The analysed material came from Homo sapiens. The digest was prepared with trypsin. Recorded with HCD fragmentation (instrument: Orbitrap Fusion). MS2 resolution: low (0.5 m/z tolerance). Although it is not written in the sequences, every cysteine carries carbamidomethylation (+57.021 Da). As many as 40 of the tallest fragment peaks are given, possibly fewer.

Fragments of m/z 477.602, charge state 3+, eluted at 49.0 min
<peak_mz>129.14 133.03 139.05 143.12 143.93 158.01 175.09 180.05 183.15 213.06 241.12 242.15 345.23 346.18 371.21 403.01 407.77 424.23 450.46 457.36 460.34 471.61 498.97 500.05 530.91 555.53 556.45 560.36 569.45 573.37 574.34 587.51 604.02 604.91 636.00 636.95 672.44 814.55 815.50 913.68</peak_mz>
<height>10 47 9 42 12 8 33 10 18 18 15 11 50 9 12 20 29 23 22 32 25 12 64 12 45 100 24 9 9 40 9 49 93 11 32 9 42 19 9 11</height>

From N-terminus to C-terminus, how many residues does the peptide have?
Peptide length = 12 residues.

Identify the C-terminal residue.
Arginine [R].

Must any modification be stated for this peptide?
Yes, modified as follows: oxidation on M4 and methylation on K6.

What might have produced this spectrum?
CPLM[+15.9949]VK[+14.0157]VLDAVR
Confidence: 90%
Other possibilities: -

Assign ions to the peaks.
133.03	a1+
175.09	y1+
345.23	y3+
371.21	b3+
407.77	y7++
457.36	y8++
460.34	y4+
471.61	parent-H2O+++
530.91	y9++
573.37	y5+
574.34	y5+ M+1
587.51	y10++
636.00	y11++
672.44	y6+
814.55	y7+
815.50	y7+ M+1
913.68	y8+

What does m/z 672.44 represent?
m/z 672.44: y6+, the last 6 residues (VLDAVR), charge 1+.

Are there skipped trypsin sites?
Count: 0.

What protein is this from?
Transthyretin (TTR, P02766), residues 30 to 41; it is shared, with other genes numbering 1.